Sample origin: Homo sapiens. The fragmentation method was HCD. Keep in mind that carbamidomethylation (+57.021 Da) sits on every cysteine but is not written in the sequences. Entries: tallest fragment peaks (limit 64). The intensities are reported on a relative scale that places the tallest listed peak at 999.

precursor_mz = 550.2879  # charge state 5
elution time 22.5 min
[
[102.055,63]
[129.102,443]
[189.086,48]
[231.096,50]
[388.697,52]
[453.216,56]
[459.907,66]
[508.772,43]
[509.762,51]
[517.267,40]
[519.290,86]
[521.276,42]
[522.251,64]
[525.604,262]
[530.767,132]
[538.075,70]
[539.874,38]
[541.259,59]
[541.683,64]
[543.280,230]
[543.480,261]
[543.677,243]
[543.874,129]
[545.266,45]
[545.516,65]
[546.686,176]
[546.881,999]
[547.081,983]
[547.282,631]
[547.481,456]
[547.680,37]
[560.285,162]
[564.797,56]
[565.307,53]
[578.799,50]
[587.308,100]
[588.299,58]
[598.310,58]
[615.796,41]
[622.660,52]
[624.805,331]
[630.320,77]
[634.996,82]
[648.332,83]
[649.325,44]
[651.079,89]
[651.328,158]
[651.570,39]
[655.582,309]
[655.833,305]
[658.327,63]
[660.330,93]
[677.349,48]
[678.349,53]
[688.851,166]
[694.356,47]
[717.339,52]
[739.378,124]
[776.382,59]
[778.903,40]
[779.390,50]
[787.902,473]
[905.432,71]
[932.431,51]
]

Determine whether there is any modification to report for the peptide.
No, there is none to report.

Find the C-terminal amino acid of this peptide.
The residue is glutamate (E).

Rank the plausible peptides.
#1 KTETQEKNTLPTKETIEQEKRSE	very strong, 99%

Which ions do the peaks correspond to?
E immonium at 102.055; int(TE) at 231.096; y6²⁺ at 388.697; y7²⁺ at 453.216; y8²⁺ at 509.762; y4 at 519.290; b9-NH3²⁺ at 522.251; y13³⁺ at 525.604; b9²⁺ at 530.767; precursor-H2O⁵⁺ at 546.686; precursor-NH3⁵⁺ at 546.881; precursor-NH3⁵⁺ 13C at 547.081; precursor-NH3⁵⁺ 13C2 at 547.282; precursor-NH3⁵⁺ 13C3 at 547.481; y9²⁺ at 560.285; b10-NH3²⁺ at 578.799; b10²⁺ at 587.308; b5 at 588.299; y10-H2O²⁺ at 615.796; y10²⁺ at 624.805; y5-H2O at 630.320; y16³⁺ at 634.996; y5 at 648.332; b12-H2O²⁺ at 677.349; y11²⁺ at 688.851; b6 at 717.339; y12²⁺ at 739.378; y6 at 776.382; y13-H2O²⁺ at 778.903; y13-NH3²⁺ at 779.390; y13²⁺ at 787.902; y7 at 905.432

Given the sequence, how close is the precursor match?
Expected m/z 550.2870; deviation +1.7 ppm.

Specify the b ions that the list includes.
b5, b6, b9 and b10.

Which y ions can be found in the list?
y4, y5, y6, y7, y8, y9, y10, y11, y12, y13 and y16.